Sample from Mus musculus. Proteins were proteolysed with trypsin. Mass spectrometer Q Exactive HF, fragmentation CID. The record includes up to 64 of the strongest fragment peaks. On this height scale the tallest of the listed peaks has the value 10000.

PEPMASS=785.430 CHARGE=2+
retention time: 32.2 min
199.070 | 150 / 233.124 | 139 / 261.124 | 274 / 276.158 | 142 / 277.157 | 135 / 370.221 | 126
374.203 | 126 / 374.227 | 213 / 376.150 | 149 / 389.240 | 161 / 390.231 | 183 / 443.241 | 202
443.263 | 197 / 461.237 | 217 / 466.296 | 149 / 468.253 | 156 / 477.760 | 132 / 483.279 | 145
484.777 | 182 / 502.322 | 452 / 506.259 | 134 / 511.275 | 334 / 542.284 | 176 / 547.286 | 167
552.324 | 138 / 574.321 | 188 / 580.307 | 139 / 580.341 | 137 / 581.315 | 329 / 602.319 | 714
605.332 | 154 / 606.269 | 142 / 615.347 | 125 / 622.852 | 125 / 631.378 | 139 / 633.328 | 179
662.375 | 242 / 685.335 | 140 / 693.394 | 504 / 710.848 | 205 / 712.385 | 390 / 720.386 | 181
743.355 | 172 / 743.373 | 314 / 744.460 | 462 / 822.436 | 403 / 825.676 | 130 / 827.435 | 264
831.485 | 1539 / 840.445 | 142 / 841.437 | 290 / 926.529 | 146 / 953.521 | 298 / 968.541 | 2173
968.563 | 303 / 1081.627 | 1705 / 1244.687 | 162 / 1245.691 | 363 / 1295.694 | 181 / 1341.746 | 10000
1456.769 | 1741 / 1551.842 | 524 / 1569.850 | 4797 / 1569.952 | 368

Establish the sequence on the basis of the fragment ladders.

The precursor at m/z 785.430, charge 2+, has a neutral mass of 1568.845 Da.

Beginning at water plus a proton (19.018), read the y ions from the C-terminus:
y2 276.158: +257.140 = perhaps E + K, or R + T (order unknown)
y3 389.240: +113.082 = L/I
y4 502.322: +113.082 = L/I
y5 631.378: +129.056 = E
y6 744.460: +113.082 = L/I
y7 831.485: +87.025 = S
y8 968.541: +137.056 = H
y9 1081.627: +113.086 = L/I
y10 1244.687: +163.060 = Y
y11 1341.746: +97.059 = P
y12 1456.769: +115.023 = D
From the end of the y ladder to the whole peptide (MH+): 113.08 = L/I

These singly charged ions give only part of the sequence: LDPYLHSLELL[gap 257.140]. L is written for L/I.

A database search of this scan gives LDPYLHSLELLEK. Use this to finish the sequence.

257.140 Da is EK, whose residues add up to 257.138.
Whole peptide: calculated 1568.845 Da, measured 1568.845.

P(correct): 99%
Peak assignments: 261.124 -> internal PY, 276.158 -> y2, 277.157 -> internal YL, 376.150 -> internal DPY, 389.240 -> y3, 461.237 -> b8-H2O^2, 484.777 -> y8^2, 502.322 -> y4, 574.321 -> a5, 602.319 -> b5, 622.852 -> y10^2, 631.378 -> y5, 662.375 -> y11-H2O^2, 712.385 -> b12^2, 720.386 -> y12-NH3^2, 744.460 -> y6, 831.485 -> y7, 968.541 -> y8, 1081.627 -> y9, 1244.687 -> y10, 1341.746 -> y11, 1456.769 -> y12, 1569.850 -> p